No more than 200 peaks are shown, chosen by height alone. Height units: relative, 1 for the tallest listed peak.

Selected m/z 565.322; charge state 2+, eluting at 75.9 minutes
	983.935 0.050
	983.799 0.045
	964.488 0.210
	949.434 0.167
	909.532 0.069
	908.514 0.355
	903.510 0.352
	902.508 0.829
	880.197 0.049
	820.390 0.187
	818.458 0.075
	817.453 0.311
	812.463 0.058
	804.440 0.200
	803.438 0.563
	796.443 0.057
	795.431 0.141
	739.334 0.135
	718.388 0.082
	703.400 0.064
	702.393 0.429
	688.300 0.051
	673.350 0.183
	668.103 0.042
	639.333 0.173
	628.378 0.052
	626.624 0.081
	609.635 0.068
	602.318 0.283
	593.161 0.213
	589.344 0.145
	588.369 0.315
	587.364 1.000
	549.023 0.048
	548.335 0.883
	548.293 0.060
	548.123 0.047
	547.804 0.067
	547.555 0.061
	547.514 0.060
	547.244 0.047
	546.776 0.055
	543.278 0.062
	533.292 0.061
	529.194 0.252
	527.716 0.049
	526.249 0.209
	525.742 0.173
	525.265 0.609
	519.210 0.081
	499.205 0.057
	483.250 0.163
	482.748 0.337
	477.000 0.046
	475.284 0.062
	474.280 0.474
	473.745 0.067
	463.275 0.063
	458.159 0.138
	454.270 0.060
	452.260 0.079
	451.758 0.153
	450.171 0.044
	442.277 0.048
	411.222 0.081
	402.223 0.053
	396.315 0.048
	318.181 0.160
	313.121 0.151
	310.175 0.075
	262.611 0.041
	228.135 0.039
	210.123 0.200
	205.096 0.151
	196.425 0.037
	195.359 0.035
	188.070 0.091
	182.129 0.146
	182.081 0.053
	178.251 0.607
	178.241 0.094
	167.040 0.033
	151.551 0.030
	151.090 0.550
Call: QVVTDLRLW
Probability: 99%
PTMs: none
Molecular formula: C52H84N14O14
Matched intensity: 49%
Bonds covered: 7 of 8
Protein match: Argininosuccinate lyase (ASL, P04424)
Taxon: Homo sapiens
Observed mass: 1128.629 Da
Order not shown by the fragments: Q1-V2
Marked peaks: 205.096 -> y1+, 210.123 -> b2-H2O+, 228.135 -> b2+, 310.175 -> b3-NH3+, 318.181 -> y2+, 402.223 -> y6++, 411.222 -> b4-NH3+, 451.758 -> y7++, 452.260 -> y7++ 13C, 454.270 -> b8-H2O++, 463.275 -> b8++, 474.280 -> y3+, 475.284 -> y3+ 13C, 525.265 -> b5-H2O+, 526.249 -> b5-NH3+, 543.278 -> b5+, 587.364 -> y4+, 588.369 -> y4+ 13C, 639.333 -> b6-NH3+, 702.393 -> y5+, 703.400 -> y5+ 13C, 795.431 -> b7-NH3+, 803.438 -> y6+, 804.440 -> y6+ 13C, 812.463 -> b7+, 902.508 -> y7+, 903.510 -> y7+ 13C, 908.514 -> b8-NH3+
Apparently also in the isolation window: YIDPIAM[+15.9949]EY, charge 2, m/z 565.76; its peaks: 182.081 -> y1+, 458.159 -> y3+, 529.194 -> y4+, 602.318 -> b5+, 673.350 -> b6+, 739.334 -> y6+, 820.390 -> b7+, 949.434 -> b8+

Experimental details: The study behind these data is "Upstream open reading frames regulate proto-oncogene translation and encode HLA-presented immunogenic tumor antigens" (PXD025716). Species of origin: Homo sapiens. The analysis was done without digesting the sample with a protease. Fragmented by CID.